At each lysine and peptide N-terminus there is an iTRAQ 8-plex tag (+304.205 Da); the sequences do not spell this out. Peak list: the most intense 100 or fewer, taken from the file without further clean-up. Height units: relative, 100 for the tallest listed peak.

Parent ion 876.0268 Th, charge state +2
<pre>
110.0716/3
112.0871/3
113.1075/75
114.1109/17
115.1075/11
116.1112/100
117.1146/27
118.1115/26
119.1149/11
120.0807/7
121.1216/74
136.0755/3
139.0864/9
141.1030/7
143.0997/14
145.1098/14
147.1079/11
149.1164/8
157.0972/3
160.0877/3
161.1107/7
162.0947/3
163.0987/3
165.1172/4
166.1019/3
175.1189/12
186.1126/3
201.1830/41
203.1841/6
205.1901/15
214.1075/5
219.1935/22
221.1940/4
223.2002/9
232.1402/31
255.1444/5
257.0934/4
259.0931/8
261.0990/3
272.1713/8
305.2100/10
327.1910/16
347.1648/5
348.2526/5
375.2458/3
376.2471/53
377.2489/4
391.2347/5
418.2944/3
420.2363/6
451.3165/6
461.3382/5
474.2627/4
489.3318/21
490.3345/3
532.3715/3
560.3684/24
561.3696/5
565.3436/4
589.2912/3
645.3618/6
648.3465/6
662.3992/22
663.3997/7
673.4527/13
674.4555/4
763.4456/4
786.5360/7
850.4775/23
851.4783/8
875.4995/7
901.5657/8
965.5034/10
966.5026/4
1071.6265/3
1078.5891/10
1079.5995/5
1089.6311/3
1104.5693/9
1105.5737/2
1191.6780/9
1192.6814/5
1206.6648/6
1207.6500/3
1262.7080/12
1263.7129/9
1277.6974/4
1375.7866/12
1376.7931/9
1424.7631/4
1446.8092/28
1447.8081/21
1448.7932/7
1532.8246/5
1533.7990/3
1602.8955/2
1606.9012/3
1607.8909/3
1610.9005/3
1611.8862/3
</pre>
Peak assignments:
175.1189: y1 +R
272.1713: y2 +P
565.3436: y5 +PPV
662.3992: y6 +P
763.4456: y7 +T
850.4775: y8 +S
965.5034: y9 +D
1078.5891: y10 +I
1191.6780: y11 +L
1262.7080: y12 +A
1375.7866: y13 +L
376.2471: b1 +A
489.3318: b2 +L
560.3684: b3 +A
673.4527: b4 +L
786.5360: b5 +I
901.5657: b6 +D
1089.6311: b8 +ST
255.1444: y2-NH3
1071.6265: b8-H2O
348.2526: a1
461.3382: a2
532.3715: a3
391.2347: PPPV internal
112.0871: imm R-NH3
305.2100: whole tag
113.1075: reporter ion
114.1109: reporter ion
115.1075: reporter ion
116.1112: reporter ion
117.1146: reporter ion
118.1115: reporter ion
119.1149: reporter ion
121.1216: reporter ion
377.2489: b1 13C
490.3345: b2 13C
561.3696: b3 13C
663.3997: y6 13C
674.4555: b4 13C
851.4783: y8 13C
966.5026: y9 13C
1079.5995: y10 13C
1192.6814: y11 13C
1263.7129: y12 13C
1376.7931: y13 13C
Peptide matches:
1. ALALIDSTPPPVPR	90%
Mods: only the fixed ones; Formula: C73[13C]7H135N20[15N]O22; Precursor error: +5.4 ppm; Explained intensity: 62%; Cleavages seen: 11 of 13; Measured neutral mass: 1750.039 Da; Stretches of unproven order: P10-V12

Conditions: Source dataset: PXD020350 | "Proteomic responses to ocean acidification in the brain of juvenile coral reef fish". Material from Acanthochromis polyacanthus was analysed. Conditions of this sample: material: whole brain; time: juvenile, 5 weeks old; extract: protein, tryptic peptides, SCX fractionated; mixed channels: control and elevated CO2 (short-term, long-term, inter-generational) for sensitive and tolerant parental phenotypes. Cleavage enzyme: trypsin. Recorded on Q Exactive HF.